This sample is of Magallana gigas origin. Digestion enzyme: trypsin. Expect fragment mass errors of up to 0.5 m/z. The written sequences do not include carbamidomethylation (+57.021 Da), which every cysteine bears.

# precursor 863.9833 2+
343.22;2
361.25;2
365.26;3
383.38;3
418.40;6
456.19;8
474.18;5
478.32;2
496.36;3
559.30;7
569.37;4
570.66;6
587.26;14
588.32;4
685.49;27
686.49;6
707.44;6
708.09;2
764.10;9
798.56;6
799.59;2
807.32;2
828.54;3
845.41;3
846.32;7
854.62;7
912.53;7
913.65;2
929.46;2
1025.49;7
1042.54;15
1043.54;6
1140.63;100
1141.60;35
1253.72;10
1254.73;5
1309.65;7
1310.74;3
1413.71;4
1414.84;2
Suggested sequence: SLICLPMNLPGITVAK
Certainty: 0.99
Precursor mass error: -0.1 ppm
Explained intensity: 82%
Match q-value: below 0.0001
Measured neutral mass: 1725.952 Da
Stretches of unproven order: S1-L2, P6-M7, G11-I12, T13-K16
What each peak is:
m/z 456.19: b_4-H2O+
m/z 474.18: b_4+
m/z 559.30: a_5+
m/z 569.37: b_5-H2O+
m/z 587.26: b_5+
m/z 588.32: y_6+
m/z 685.49: y_7+
m/z 686.49: y_7+ isotope
m/z 707.44: y_13++
m/z 764.10: y_14++
m/z 798.56: y_8+
m/z 799.59: y_8+ isotope
m/z 912.53: y_9+
m/z 913.65: y_9+ isotope
m/z 929.46: b_8+
m/z 1042.54: b_9+
m/z 1140.63: y_11+
m/z 1141.60: y_11+ isotope
m/z 1253.72: y_12+
m/z 1254.73: y_12+ isotope
m/z 1309.65: b_12+
m/z 1310.74: b_12+ isotope
m/z 1413.71: y_13+
m/z 1414.84: y_13+ isotope